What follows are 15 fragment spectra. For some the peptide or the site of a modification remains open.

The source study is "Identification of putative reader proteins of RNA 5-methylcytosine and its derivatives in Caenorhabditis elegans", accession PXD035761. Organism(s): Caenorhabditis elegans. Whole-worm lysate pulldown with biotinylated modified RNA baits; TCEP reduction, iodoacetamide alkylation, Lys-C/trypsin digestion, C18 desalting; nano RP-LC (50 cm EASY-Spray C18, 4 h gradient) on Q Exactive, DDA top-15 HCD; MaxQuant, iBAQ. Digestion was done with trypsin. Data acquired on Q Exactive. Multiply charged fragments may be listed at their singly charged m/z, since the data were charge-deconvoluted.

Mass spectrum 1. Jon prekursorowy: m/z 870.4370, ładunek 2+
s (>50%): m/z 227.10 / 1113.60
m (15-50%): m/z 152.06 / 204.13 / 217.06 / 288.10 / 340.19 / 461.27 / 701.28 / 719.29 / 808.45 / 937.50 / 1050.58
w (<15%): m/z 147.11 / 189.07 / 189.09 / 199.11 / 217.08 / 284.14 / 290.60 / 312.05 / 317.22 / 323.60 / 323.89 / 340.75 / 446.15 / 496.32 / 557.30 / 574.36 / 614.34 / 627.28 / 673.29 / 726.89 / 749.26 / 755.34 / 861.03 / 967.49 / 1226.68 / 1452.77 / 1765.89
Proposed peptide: [Formyl]-GMAPELPEDLYHLVK
Assignment confidence: 35%
Runners-up: n/a
Ion assignments:
1113.60	y9
340.19	int PEL
217.06	b2
288.10	b3
1452.77	y12
189.07	a2
627.28	b6
755.34	int PEDLYH
147.11	y1
726.89	y12++
1226.68	y10
496.32	y4
557.30	y9++

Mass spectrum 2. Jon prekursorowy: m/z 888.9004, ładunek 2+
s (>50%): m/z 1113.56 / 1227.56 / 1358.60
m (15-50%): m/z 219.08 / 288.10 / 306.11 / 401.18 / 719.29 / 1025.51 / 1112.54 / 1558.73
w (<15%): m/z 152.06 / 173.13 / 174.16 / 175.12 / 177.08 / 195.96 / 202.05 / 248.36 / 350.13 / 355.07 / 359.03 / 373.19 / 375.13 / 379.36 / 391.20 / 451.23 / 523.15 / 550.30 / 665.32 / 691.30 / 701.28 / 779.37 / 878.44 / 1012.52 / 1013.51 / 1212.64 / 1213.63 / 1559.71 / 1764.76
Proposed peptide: AM[Oxidation]SIMN[Deamidated]SFVNDVFER
Assignment confidence: 99%
Runners-up: n/a
PTMs: oxidation on M2 and deamidation on N6
Backbone bonds with an ion: 12 of 14
Ion assignments:
1358.60	y11
1227.56	y10
288.10	b3-H2O
1112.54	y9
219.08	b2
306.11	b3
401.18	b4-H2O
1025.51	y8
1558.73	y13
550.30	y4
451.23	y3
779.37	y6
175.12	y1
878.44	y7
665.32	y5
350.13	int N[Deamidated]SF

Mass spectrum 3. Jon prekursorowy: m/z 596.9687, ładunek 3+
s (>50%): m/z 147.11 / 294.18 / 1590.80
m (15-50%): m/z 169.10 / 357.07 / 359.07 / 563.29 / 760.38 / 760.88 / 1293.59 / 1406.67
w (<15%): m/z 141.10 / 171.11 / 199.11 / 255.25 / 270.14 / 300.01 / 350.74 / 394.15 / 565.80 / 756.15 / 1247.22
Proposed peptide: TPALIFEH[Carbamidomethyl]VNNSDFK
Assignment confidence: 35%
Runners-up: n/a
Ion assignments:
294.18	y2
1590.80	y13
147.11	y1
169.10	int PA
1406.67	y11
1293.59	y10
760.88	y12++ isotope
760.38	y12++
563.29	y14+++
199.11	b2
141.10	int PA-CO
270.14	b3
171.11	a2

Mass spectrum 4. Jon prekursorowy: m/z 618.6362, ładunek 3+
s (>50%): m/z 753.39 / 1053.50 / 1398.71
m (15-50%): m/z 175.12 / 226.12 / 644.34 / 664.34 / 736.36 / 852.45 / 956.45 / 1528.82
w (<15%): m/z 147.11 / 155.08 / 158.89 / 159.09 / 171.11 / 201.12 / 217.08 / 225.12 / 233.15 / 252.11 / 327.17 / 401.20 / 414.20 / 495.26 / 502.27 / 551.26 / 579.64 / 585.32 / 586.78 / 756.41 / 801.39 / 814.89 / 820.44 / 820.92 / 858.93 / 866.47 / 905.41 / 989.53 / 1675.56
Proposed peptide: HNIDAIHPGYGFLS[Formyl]ER
Assignment confidence: 85%
Runners-up: n/a
PTMs: formylation on S14
Backbone bonds with an ion: 7 of 15
Ion assignments:
1053.50	y9
664.34	b6
175.12	y1
956.45	y8
736.36	y6
252.11	b2
551.26	b5
401.20	b7++
801.39	b7
414.20	int NIDA
586.78	y10-H2O++

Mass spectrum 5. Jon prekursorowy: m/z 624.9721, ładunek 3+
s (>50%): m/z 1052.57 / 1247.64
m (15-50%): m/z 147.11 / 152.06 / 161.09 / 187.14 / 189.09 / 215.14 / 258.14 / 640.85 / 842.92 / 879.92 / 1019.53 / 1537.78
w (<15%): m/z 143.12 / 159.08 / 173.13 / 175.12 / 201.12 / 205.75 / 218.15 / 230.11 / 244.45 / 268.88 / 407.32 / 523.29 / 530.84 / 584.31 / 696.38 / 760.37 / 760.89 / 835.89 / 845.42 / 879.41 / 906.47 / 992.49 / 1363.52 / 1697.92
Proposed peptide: STM[Oxidation]QELN[Deamidated]SRLASYLDK
Assignment confidence: 80%
Runners-up: n/a
Ion assignments:
1052.57	y9
842.92	y14++
640.85	y11++
147.11	y1
1537.78	y13
189.09	b2
161.09	a2
760.89	y13-NH3++
584.31	y10++

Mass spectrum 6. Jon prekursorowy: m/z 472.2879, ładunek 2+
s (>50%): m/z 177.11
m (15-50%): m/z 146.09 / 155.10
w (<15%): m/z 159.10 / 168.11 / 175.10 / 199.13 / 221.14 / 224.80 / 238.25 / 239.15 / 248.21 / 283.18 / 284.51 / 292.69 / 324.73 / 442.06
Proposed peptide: no reliable match

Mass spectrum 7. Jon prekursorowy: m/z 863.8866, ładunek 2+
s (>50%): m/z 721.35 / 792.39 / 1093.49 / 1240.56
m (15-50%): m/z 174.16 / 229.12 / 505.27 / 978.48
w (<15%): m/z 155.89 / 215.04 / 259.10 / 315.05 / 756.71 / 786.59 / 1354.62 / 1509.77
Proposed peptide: LDSGNFS[Formyl]WASEQTTR
Assignment confidence: 90%
Runners-up: n/a
PTMs: formylation on S7
Backbone bonds with an ion: 8 of 14
Ion assignments:
1093.49	y9
721.35	y6
1240.56	y10
792.39	y7
978.48	y8
229.12	b2
505.27	y4
259.10	int SGN
1354.62	y11

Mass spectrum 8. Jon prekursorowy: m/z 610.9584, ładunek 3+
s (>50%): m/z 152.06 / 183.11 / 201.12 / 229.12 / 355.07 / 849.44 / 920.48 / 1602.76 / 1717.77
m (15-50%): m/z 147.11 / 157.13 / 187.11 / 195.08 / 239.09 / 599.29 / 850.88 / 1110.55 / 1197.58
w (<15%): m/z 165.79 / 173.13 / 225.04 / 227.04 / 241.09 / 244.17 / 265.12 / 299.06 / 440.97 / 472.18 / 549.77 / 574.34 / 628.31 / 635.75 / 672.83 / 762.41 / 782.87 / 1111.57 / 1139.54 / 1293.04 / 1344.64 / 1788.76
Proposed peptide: LDSGNFSW[Trp->Kynurenin]ASEQTTRK
Assignment confidence: 90%
Runners-up: n/a
PTMs: oxidation to kynurenine on W8
Backbone bonds with an ion: 9 of 15
Ion assignments:
1602.76	y14
1717.77	y15
229.12	b2
920.48	y8
201.12	a2
849.44	y7
1110.55	y9
1197.58	y10
850.88	y15-NH3++
147.11	y1
599.29	y10++
1344.64	y11
762.41	y6
672.83	y11++

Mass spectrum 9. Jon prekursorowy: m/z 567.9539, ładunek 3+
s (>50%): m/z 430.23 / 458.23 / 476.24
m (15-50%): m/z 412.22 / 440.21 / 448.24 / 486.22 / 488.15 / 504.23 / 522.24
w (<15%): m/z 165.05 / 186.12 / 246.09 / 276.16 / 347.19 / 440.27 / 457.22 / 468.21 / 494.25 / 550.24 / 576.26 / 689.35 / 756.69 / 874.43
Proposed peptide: MNVLADALNAINN[Deamidated]AEK
Assignment confidence: 55%
Runners-up: MNVLADALNAIN[Deamidated]NAEK (35%)
Localization is not certain.
Ion assignments, taking the likeliest candidate:
874.43	y8
689.35	y6
576.26	y5
246.09	b2
347.19	y3
494.25	y9++
276.16	y2

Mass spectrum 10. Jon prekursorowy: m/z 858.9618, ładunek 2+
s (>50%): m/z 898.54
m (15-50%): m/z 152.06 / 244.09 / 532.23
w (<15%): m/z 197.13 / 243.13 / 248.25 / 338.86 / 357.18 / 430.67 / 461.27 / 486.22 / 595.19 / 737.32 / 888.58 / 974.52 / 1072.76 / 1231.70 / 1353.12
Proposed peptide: N[Deamidated]QLEYAVPGGLIGVGTK
Assignment confidence: 50%
Runners-up: NQ[Deamidated]LEYAVPGGLIGVGTK (40%)
Localization is not certain.
Ion assignments, taking the likeliest candidate:
898.54	y10
244.09	b2
1231.70	y13
461.27	y5
486.22	b4
357.18	b3
243.13	int LE
197.13	int VP

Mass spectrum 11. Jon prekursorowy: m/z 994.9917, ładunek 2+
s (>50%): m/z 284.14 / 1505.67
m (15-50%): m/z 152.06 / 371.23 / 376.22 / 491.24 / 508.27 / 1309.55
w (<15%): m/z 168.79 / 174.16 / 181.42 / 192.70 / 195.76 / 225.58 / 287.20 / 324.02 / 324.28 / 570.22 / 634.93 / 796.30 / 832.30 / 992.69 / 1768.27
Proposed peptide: ISLGLPVGAVMNC[Carbamidomethyl]ADN[Deamidated]TGAK
Assignment confidence: 90%
Runners-up: n/a
PTMs: carbamidomethylation on C13 and deamidation on N16
Backbone bonds with an ion: 5 of 19
Ion assignments:
1505.67	y15
371.23	b4
1309.55	y13
376.22	y4
491.24	y5

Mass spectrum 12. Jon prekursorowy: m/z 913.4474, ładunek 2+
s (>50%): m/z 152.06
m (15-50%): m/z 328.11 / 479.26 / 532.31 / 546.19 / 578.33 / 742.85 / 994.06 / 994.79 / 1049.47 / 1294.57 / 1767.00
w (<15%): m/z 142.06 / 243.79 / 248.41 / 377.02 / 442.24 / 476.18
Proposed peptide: EIVHVQAGQC[Carbamidomethyl]GN[Deamidated]QIGSK
Assignment confidence: 85%
Runners-up: n/a
PTMs: carbamidomethylation on C10 and deamidation on N12
Backbone bonds with an ion: 5 of 16
Ion assignments:
532.31	y5
742.85	y14++
479.26	b4
578.33	b5
1294.57	b12
1049.47	y10

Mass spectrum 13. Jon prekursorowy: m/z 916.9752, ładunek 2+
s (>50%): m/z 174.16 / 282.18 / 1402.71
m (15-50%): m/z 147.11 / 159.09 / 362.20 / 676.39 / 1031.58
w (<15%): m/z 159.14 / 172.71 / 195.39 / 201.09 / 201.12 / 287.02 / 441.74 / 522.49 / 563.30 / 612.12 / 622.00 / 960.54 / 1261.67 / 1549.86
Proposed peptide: ISVMGGEQAANVLSTVQ[Deamidated]K
Assignment confidence: 85%
Runners-up: n/a
PTMs: deamidation on Q17
Backbone bonds with an ion: 7 of 17
Ion assignments:
282.18	b3-H2O
1402.71	y14
147.11	y1
1031.58	y10
676.39	y6
960.54	y9
201.12	b2
563.30	y5

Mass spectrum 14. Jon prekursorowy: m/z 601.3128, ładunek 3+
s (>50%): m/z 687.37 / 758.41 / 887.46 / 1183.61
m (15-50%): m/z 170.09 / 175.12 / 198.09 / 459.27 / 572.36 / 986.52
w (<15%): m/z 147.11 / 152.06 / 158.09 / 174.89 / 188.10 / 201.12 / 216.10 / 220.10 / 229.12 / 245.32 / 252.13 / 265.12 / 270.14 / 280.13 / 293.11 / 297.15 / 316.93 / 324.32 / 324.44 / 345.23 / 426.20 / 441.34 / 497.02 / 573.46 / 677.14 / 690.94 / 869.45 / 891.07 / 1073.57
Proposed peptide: EMALRQSVEADINGLR
Assignment confidence: 99%
Runners-up: n/a
PTMs: none
Backbone bonds with an ion: 9 of 15
Termini: one end was not made by the enzyme
Ion assignments:
1183.61	y11-H2O
887.46	y8
758.41	y7
687.37	y6
986.52	y9
572.36	y5
198.09	int QS-H2O
175.12	y1
459.27	y4
216.10	int QS
188.10	int QS-CO
229.12	int VE
869.45	y8-H2O
345.23	y3
158.09	y1-NH3
201.12	int VE-CO
1073.57	y10

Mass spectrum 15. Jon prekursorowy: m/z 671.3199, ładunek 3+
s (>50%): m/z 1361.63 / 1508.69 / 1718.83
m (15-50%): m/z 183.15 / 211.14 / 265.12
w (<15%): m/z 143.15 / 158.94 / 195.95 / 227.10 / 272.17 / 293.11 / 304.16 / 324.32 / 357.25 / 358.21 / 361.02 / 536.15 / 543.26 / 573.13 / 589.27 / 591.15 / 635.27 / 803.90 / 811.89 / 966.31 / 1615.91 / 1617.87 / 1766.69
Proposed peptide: no reliable match